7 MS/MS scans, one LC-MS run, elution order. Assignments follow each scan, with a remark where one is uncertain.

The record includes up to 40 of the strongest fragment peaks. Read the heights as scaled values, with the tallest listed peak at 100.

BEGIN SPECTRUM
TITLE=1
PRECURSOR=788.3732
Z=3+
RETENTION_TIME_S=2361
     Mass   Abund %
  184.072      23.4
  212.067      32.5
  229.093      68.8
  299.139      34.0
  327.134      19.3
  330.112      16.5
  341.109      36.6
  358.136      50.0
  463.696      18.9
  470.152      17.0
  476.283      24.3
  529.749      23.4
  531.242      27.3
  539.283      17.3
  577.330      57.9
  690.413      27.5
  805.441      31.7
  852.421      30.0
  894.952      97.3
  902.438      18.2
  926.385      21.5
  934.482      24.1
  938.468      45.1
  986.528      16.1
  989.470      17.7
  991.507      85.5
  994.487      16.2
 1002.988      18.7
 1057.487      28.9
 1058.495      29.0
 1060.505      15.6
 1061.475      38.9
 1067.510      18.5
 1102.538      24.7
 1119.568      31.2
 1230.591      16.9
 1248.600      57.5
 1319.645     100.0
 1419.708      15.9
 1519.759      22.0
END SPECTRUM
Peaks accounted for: y13 1419.71; b2 229.09; b3 358.14; y10-H2O 1102.54; y19-H2O++ 994.49; b2-NH3 212.07; b3-NH3 341.11; b4-NH3 470.15; b9-H2O 926.39
Sequence: NNEESPTATVAEQGEDITSKKD
Est. probability: 0.60
Measured neutral mass: 2362.098 Da

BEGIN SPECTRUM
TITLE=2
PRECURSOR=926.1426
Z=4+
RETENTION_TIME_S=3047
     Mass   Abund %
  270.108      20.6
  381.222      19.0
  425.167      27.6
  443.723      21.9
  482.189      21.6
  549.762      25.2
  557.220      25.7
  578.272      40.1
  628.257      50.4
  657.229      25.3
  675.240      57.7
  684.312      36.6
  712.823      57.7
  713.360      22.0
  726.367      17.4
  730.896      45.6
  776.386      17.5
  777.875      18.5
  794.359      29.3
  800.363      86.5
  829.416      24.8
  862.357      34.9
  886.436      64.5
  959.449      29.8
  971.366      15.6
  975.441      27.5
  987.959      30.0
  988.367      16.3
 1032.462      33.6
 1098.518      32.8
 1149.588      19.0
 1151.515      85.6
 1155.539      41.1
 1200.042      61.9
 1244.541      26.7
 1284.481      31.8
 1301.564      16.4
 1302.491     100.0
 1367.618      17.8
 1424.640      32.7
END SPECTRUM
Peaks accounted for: b8 675.24; b11 988.37; b15 1302.49; b8-H2O 657.23; b15-H2O 1284.48
Sequence: GGGGDMAEPSEAGDAPPDDGPPGELGPDGPDGPEEKGRD
Est. probability: 0.60
Measured neutral mass: 3700.541 Da

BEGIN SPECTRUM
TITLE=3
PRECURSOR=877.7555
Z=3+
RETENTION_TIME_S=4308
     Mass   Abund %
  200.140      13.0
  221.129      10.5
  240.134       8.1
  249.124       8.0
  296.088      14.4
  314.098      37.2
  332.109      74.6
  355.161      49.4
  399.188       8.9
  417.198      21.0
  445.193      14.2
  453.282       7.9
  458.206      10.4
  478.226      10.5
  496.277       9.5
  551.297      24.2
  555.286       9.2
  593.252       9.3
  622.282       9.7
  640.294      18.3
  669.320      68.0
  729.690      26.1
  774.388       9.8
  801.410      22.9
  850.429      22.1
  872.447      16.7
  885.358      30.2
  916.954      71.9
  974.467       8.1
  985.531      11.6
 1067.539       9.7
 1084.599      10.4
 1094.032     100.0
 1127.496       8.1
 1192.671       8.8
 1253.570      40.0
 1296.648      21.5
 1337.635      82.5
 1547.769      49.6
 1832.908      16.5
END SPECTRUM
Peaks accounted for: y10 1127.50; y12 1337.64; y12++ 669.32; y14 1547.77; y14++ 774.39; y17 1832.91; y17++ 916.95; y18++ 974.47; y21++ 1094.03; b3 332.11; b4 445.19; b3-H2O 314.10; a4 417.20; int PAA 240.13; int PAAD 355.16; int PSTPI 496.28
Sequence: ESDLPAADPSTPIPLKYEDESSRGG
Est. probability: 0.90
Elemental formula: C112H175N29O44
Monoisotopic mass: 2630.2348 Da
Error: +3.8 ppm
Matched intensity: 63%
Measured neutral mass: 2630.245 Da

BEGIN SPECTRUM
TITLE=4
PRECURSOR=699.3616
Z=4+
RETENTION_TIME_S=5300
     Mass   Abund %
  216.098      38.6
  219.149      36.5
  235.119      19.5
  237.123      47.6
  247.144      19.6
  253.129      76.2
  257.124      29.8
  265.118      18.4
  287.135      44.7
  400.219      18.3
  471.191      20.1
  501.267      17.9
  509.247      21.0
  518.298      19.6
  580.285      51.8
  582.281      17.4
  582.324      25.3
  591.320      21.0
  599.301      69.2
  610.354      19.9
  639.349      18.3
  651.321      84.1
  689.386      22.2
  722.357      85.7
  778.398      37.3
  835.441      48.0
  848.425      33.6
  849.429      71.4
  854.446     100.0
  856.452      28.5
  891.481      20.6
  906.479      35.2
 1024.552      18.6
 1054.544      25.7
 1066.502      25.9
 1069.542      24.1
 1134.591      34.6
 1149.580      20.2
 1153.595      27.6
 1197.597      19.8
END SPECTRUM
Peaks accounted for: y2 253.13; y4 509.25; y5 580.29; y6 651.32; y7 722.36; y8 835.44; y9 906.48; y10 1069.54; y11 1197.60; y11++ 599.30; b2 216.10; b3 287.14; b4 400.22; b5 501.27; b8 856.45; y2-H2O 235.12; b6-H2O 582.32; int QQ 257.12
Sequence: TNALTVQQLTAAQQQQYALAAAQQPH with an M+1 precursor
Est. probability: 0.85
Elemental formula: C120H193N37O40
Monoisotopic mass: 2792.4206 Da
Matched intensity: 52%
Measured neutral mass: 2793.417 Da (M+1 peak)

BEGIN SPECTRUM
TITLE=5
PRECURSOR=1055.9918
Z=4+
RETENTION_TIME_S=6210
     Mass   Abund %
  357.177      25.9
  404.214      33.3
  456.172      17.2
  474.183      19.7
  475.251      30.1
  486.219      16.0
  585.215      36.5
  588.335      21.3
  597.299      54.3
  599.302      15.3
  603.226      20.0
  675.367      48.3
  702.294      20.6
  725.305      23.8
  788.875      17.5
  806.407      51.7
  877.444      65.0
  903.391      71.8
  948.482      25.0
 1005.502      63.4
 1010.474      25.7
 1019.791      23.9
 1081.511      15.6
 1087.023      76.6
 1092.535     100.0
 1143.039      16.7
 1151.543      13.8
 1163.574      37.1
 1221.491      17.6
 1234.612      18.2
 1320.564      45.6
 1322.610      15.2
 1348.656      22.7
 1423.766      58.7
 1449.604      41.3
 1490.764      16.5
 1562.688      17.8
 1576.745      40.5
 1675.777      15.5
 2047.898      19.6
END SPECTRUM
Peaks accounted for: y4 404.21; y5 475.25; y6 588.34; y7 675.37; y8 806.41; y9 877.44; y10 948.48; y11 1005.50; y12 1092.54; y13 1163.57; y14 1234.61; y15 1348.66; y17 1576.75; y17++ 788.88; int ELN 357.18; int QDTE 474.18; int ELNE 486.22
Sequence: [Acetyl]-MSQDTEVDMKEVELNELEPEKQPMNAASGAAMSLAGAEK
Est. probability: 0.90
Elemental formula: C174H286N46O67S4
Monoisotopic mass: 4219.9269 Da
Error: +2.6 ppm
Matched intensity: 48%
Measured neutral mass: 4219.938 Da

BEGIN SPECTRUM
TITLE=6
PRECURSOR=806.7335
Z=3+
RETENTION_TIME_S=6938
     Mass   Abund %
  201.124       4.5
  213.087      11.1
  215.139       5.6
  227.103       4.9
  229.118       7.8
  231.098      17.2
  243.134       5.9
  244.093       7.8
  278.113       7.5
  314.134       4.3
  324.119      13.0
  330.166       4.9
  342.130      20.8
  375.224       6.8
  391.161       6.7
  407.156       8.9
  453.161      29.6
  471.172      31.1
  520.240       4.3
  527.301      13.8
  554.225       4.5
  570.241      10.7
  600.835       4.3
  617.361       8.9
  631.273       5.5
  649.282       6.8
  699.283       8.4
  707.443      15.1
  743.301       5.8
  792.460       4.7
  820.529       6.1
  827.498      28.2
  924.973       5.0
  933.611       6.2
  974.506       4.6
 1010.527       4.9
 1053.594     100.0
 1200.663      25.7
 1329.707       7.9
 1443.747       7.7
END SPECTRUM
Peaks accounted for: y5 617.36; y7 827.50; y9 1053.59; y9++ 527.30; y10 1200.66; y10++ 600.84; y11 1329.71; y12 1443.75; y15++ 924.97; y16++ 974.51; b3 342.13; b4 471.17; b5 570.24; b6 699.28; b3-H2O 324.12; b4-H2O 453.16; a2 213.09; a3 314.13; int EV-CO 201.12; int EL-CO 215.14; int PE 227.10; int EV 229.12; int ET 231.10; int EL 243.13; int NE 244.09; int YN 278.11; int TEV 330.17; int NEF 391.16; int YNE 407.16; int ELYN 520.24; int YNEF 554.23
Sequence: [Gln->pyro-Glu]-QETEVELYNEFPEPIKLDKN
Est. probability: 0.90
Elemental formula: C109H164N24O38
Monoisotopic mass: 2417.1638 Da
Error: +6.1 ppm
Matched intensity: 87%
Measured neutral mass: 2417.179 Da

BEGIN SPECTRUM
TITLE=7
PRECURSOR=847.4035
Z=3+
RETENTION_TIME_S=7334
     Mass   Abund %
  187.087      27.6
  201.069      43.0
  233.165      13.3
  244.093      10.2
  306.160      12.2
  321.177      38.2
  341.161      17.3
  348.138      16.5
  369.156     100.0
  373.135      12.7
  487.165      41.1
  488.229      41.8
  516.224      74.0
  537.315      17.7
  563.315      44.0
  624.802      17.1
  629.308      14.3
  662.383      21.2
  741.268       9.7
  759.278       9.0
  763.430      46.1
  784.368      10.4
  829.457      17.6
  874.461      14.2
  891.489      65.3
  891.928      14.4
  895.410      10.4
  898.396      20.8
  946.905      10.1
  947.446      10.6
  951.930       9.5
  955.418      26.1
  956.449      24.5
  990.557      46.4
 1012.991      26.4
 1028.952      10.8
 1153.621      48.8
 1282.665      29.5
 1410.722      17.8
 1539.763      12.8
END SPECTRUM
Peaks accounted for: y6 563.32; y7 662.38; y8 763.43; y9 891.49; y10 990.56; y11 1153.62; y12 1282.67; y13 1410.72; y14 1539.76; y16++ 891.93; y17++ 956.45; y18++ 1012.99; b3 369.16; b4 516.22; b5 629.31; y9-NH3 874.46; y17-H2O++ 947.45; a3 341.16; a4 488.23; int EN 244.09; int ENE 373.14
Sequence: [Gln->pyro-Glu]-QAWFIENEEQEYVQTVKSSKGG
Est. probability: 0.99
Elemental formula: C113H166N28O39
Monoisotopic mass: 2539.1867 Da
Error: +0.8 ppm
Matched intensity: 66%
Measured neutral mass: 2539.189 Da

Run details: Species of origin: Homo sapiens. The spectra were recorded with HCD fragmentation.